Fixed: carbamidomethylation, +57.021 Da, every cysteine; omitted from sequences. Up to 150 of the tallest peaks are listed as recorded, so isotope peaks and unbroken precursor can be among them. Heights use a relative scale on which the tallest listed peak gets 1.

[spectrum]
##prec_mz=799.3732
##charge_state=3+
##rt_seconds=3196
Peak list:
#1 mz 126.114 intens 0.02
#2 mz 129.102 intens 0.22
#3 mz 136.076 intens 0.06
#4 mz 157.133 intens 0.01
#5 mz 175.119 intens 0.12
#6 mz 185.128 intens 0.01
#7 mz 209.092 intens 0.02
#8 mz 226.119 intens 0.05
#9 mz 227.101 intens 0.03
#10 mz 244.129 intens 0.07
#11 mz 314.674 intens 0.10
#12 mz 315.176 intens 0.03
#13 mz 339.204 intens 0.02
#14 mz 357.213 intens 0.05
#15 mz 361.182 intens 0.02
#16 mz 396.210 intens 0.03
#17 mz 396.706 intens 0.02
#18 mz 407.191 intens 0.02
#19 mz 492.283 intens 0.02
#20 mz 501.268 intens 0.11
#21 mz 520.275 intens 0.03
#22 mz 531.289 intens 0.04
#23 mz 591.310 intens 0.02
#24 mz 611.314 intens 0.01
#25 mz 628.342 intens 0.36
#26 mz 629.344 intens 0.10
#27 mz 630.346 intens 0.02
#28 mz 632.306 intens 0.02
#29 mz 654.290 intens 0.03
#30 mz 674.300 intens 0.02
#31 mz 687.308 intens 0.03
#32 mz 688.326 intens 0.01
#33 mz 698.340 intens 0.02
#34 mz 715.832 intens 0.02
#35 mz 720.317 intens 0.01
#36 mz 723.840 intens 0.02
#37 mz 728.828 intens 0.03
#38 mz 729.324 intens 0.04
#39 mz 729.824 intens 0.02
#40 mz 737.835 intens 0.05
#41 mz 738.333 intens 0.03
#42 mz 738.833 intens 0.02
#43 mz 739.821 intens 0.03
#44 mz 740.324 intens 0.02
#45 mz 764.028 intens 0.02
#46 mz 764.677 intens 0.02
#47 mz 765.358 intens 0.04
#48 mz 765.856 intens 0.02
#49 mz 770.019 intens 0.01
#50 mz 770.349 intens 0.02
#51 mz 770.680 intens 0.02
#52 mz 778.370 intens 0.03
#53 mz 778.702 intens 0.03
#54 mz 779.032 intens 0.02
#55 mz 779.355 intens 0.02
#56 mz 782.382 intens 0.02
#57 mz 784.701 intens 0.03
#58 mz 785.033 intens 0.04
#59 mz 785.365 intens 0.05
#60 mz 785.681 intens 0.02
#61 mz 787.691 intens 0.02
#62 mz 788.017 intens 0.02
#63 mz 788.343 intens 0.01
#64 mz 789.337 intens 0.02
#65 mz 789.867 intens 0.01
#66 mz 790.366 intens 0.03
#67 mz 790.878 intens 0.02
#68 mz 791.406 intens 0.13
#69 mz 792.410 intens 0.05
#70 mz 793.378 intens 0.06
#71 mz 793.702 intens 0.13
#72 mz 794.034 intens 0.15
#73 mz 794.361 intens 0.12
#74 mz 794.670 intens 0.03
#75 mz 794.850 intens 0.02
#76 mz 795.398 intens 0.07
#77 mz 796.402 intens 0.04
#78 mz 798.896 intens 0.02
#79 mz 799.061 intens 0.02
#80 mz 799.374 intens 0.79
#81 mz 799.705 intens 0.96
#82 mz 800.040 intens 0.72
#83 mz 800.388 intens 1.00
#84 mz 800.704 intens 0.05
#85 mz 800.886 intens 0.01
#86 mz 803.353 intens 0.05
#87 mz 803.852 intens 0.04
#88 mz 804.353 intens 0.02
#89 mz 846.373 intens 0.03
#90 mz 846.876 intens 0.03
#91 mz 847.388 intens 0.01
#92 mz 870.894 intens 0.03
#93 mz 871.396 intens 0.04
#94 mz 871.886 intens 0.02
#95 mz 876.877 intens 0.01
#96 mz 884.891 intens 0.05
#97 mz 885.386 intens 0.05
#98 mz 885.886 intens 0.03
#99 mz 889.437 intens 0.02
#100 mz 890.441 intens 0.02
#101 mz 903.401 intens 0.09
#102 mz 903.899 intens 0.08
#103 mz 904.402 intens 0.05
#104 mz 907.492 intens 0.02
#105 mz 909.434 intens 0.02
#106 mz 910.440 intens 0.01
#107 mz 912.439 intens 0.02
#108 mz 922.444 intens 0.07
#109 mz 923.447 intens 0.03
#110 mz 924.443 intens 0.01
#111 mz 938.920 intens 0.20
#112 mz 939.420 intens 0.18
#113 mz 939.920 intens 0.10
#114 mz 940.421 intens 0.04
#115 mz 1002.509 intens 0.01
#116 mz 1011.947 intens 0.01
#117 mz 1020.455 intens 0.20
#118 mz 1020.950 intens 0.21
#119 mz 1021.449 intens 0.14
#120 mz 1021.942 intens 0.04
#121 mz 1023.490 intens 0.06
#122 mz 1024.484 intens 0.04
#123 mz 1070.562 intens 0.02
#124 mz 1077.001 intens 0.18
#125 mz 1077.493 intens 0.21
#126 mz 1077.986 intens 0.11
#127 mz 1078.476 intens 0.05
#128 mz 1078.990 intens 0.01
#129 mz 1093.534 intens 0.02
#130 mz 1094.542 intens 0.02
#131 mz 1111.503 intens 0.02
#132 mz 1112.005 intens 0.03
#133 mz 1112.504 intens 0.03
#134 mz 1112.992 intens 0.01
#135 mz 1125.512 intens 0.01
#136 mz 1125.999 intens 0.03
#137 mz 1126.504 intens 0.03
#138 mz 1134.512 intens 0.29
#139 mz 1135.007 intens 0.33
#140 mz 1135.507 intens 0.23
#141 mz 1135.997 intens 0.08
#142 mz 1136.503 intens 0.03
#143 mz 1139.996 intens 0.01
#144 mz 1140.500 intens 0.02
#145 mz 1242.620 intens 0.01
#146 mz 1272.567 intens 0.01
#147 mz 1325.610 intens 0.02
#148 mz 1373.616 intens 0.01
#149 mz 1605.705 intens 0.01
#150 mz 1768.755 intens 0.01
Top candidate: not identified
Measured neutral mass: 2395.098 Da

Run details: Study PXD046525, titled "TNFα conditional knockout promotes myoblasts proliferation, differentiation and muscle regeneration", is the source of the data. The sample was obtained from Mus musculus. Recorded for this sample: material: primary myoblasts; genotype: floxed control (Tnf flox); time: 2 days differentiation; extract: nuclear protein fraction. Protease used: trypsin. The instrument in this experiment was Orbitrap Exploris 480; ions were fragmented by HCD.